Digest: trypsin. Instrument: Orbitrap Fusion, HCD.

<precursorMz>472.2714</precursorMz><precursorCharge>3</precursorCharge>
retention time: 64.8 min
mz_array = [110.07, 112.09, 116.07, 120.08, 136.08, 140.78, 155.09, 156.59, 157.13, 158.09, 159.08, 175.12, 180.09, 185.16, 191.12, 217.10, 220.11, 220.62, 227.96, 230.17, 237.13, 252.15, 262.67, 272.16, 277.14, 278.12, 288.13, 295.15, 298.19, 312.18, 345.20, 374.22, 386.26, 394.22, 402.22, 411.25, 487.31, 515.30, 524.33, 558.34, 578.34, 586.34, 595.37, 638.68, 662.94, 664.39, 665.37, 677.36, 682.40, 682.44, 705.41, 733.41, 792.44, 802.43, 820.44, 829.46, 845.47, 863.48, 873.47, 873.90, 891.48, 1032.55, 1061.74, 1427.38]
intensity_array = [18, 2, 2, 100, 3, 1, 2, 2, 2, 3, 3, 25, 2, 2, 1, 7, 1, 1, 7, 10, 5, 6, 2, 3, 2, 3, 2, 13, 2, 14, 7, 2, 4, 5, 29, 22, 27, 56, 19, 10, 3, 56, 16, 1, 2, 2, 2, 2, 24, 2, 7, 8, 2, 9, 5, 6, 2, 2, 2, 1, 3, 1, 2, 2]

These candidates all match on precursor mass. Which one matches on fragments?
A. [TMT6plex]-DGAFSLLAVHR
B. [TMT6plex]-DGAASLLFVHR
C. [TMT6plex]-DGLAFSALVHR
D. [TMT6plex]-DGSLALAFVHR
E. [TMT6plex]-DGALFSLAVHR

Option C. How many b and y ions match? 9 for A, 6 for B, 17 for C, 6 for D and 13 for E.

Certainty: 99%
Ions assigned:
mz,ion
120.08,immonium F
586.34,b4
515.30,b3
402.22,b2
487.31,a3
175.12,y1
682.40,y6
411.25,y3
524.33,y4
110.07,immonium H
595.37,y5
312.18,y2
295.15,y2-NH3
558.34,a4
230.17,cleaved tag
802.43,b6-H2O
733.41,b5
705.41,a5
345.20,b1
829.46,y7
820.44,b6
394.22,y3-NH3
237.13,internal VH
159.08,internal SA
158.09,y1-NH3
272.16,internal SAL
578.34,y5-NH3
891.48,b7
374.22,a2
873.47,b7-H2O
665.37,y6-NH3
863.48,a7
262.67,y4^2
792.44,a6
664.39,y6-H2O
156.59,y2^2
112.09,immonium R-NH3
298.19,y5^2